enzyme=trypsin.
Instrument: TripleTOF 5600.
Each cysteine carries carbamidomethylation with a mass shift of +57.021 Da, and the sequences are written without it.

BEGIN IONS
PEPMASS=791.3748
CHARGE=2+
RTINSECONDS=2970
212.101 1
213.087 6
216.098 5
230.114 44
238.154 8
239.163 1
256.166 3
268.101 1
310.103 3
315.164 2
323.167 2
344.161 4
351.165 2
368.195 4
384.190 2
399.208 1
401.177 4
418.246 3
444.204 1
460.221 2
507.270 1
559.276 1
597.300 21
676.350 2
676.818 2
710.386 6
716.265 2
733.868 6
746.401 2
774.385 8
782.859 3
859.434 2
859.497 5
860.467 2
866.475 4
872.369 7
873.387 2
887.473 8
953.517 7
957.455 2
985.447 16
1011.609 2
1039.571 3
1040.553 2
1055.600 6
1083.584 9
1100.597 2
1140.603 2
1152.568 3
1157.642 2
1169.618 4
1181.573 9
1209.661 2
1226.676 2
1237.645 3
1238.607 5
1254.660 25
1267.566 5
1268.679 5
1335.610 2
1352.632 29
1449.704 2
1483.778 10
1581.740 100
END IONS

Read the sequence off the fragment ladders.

Precursor (2+) at m/z 791.3748: neutral mass 1580.735 Da.

y-ion ladder, read starting at the C-terminus, from H2O plus a proton (19.018):
y2 230.114: +211.096 = a gap that may be N + P (this step gives no order)
y3 344.161: +114.047 = N
y4 401.177: +57.016 = G
y6 597.300: +196.123 = a gap that may be P + V (this step gives no order)
y7 710.386: +113.086 = L/I
y8 866.475: +156.089 = R
y9 953.517: +87.042 = S
y10 1100.597: +147.080 = F
Last y -> MH+ (whole peptide): 481.15 = a gap, left open

Start at 1.007 (a proton) and follow the b series from the N-terminus:
b2 216.098: +215.091 = a gap that may be N + T, or Q + S (this step gives no order)
b3 315.164: +99.066 = V
b 716.265: +401.101 = a gap, left open
b 872.369: +156.104 = R
b 985.447: +113.078 = L/I
b 1181.573: +196.126 = a gap that may be P + V (this step gives no order)
b 1238.607: +57.034 = G
b 1352.632: +114.025 = N
b 1449.704: +97.072 = P
Between the last b ion and the whole peptide (MH+ - H2O): 114.03 = N

Given the precursor mass, the b ion at 315.164 and the y ion at 1100.597 break bonds that are 166.99 apart: S(+79.97)

Partial sequence: (215.091 Da)VS[+79.9663]FSRL(196.126 Da)GNPN. L stands for leucine or isoleucine, which have the same mass.

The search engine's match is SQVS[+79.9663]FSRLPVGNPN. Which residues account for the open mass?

The gap of 215.091 is SQ, calculated 215.091.
The gap of 196.126 is PV, calculated 196.121.
Peptide mass: 1580.735 Da (calculated).

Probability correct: 99%
Interpreted peaks: 212.10 is y2-H2O+, 213.09 is y2-NH3+, 216.10 is b2+, 230.11 is y2+, 315.16 is b3+, 344.16 is y3+, 368.20 is int. PVGN, 384.19 is b4-H3PO4+, 401.18 is y4+, 597.30 is y6+, 676.35 is b13-H3PO4++, 676.82 is b12++, 710.39 is y7+, 716.27 is b6+, 774.39 is b7-H3PO4+, 782.86 is p-NH3++, 866.48 is y8+, 872.37 is b7+, 887.47 is b8-H3PO4+, 953.52 is y9+, 957.46 is a8+, 985.45 is b8+, 1083.58 is b10-H3PO4+, 1100.60 is y10+, 1140.60 is b11-H3PO4+, 1169.62 is y11-H3PO4+, 1181.57 is b10+, 1238.61 is b11+, 1254.66 is b12-H3PO4+, 1267.57 is y11+, 1268.68 is y12-H3PO4+, 1335.61 is b12-NH3+, 1352.63 is b12+, 1449.70 is b13+, 1581.74 is p+